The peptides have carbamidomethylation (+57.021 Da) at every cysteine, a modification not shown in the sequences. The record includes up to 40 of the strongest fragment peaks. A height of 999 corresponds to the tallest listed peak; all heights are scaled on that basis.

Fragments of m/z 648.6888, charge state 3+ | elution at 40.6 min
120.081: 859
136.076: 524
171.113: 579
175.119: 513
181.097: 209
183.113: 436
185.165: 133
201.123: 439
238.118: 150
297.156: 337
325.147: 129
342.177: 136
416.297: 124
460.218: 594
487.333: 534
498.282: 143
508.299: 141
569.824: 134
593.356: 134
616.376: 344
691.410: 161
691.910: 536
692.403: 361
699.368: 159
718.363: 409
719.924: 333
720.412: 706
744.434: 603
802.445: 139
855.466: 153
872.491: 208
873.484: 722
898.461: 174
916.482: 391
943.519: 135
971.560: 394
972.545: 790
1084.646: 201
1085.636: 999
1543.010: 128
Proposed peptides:
1. LGGNYGPTVLVQ[Deamidated]QEALKR, 80%
2. LGGN[Deamidated]YGPTVLVQQEALKR, 20%
Too few site-determining ions to place the modification firmly.
Species: Homo sapiens; Neutral mass: 1943.045 Da
Interpreted peaks for the first candidate:
- 175.119: y1
- 416.297: y3
- 487.333: y4
- 616.376: y5
- 744.434: y6
- 873.484: y7
- 972.545: y8
- 1085.636: y9
- 691.910: y12²⁺
- 720.412: y13²⁺
- 171.113: b2
- 342.177: b4
- 855.466: y7-H2O
- 325.147: b4-NH3
- 183.113: TV-H2O internal
- 201.123: TV internal
- 136.076: imm. Y

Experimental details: The sample was prepared from Homo sapiens. The peptides result from digestion with trypsin. Fragmentation mode: HCD.